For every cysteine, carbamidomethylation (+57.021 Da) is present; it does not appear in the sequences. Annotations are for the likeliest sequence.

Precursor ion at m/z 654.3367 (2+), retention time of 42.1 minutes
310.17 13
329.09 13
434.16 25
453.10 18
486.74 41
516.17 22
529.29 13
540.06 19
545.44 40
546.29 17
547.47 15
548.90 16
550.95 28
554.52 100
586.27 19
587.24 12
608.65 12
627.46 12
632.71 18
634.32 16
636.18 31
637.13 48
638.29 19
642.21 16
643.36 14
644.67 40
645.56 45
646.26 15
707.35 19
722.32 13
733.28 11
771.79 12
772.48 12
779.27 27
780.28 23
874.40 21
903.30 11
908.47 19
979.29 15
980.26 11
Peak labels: 310.17 = y2+, 722.32 = y6+, 779.27 = y7+, 908.47 = y8+, 979.29 = y9+, 554.52 = y10++, 329.09 = b3+, 529.29 = b5+, 586.27 = b6+, 545.44 = y10-H2O++, 645.56 = precursor-H2O++, 980.26 = y9+ 13C
Likeliest peptide: TVQAEGPMALYK
ID confidence: very strong
Also possible: none in contention
Chemical formula: C58H94N14O18S | Theoretical neutral mass: 1306.6591 Da | Share of listed intensity explained: 37% | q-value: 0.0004 | Precursor neutral mass: 1306.659 Da

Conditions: The protease used was trypsin. Peptides were fragmented with CID. Fragment tolerance: 0.5 m/z.